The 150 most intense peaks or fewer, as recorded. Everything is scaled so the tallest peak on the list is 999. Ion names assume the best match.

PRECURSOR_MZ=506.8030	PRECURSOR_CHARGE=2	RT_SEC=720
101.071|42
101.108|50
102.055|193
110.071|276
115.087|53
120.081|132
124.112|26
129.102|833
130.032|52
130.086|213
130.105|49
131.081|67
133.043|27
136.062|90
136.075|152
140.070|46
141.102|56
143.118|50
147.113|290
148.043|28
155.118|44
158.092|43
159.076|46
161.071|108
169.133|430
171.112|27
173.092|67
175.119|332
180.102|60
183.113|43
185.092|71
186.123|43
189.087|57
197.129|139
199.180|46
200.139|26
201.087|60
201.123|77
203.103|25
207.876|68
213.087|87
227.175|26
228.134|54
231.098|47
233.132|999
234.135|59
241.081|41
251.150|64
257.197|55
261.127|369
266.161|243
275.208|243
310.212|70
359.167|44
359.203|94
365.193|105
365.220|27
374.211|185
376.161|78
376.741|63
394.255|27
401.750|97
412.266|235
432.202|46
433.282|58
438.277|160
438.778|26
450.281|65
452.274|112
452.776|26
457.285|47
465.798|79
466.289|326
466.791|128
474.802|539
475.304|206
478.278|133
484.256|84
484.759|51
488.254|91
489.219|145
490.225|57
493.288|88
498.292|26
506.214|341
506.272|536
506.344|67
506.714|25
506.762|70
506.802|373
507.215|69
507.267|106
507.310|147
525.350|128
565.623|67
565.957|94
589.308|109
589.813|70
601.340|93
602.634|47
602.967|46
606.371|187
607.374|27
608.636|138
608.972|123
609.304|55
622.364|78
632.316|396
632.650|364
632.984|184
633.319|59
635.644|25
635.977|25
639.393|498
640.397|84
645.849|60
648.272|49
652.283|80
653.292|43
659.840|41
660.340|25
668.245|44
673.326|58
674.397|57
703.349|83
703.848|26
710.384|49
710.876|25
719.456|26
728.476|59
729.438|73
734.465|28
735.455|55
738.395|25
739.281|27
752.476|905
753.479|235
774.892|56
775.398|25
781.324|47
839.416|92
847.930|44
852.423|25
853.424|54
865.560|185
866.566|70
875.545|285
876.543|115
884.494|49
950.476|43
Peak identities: 101.108: imm. K; 110.071: imm. H; 129.102: y1-H2O; 130.086: y1-NH3; 130.105: y1-H2O iso1; 147.113: y1; 197.129: b2-CH4SO; 233.132: a2; 234.135: a2 iso1; 257.197: y2-H2O; 261.127: b2; 275.208: y2; 310.212: b3-CH4SO; 365.193: internal-NLH; 374.211: b3; 376.741: y6^2+; 394.255: y3-H2O; 412.266: y3; 433.282: y7^2+; 474.802: parent-CH4SO^2+; 475.304: parent-CH4SO^2+ iso1; 478.278: internal-LNLH; 488.254: b4; 493.288: internal-NLHK; 498.292: parent-NH3^2+; 506.802: parent^2+; 525.350: y4; 601.340: b5; 622.364: y5-NH3; 639.393: y5; 640.397: y5 iso1; 674.397: b6-CH4SO; 735.455: y6-NH3; 738.395: b6; 752.476: y6; 753.479: y6 iso1; 865.560: y7; 866.566: y7 iso1
Best candidate: M(+15.99)LLNLHKK - near certain, 99%
Modified residues: oxidation on M1
Cleavages seen: 7 of 7
Protein match: 26S proteasome non-ATPase regulatory subunit 14 (PSMD14, O00487)
Protein positions: 216-223
Precursor neutral mass: 1011.591 Da

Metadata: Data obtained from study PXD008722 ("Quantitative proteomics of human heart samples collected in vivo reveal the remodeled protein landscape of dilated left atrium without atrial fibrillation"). Taxon: Homo sapiens. The sample: material: right atrium biopsy; clinical group: mitral valve regurgitation; fraction: 6. enzyme=trypsin. Instrument and fragmentation method: Q Exactive, HCD.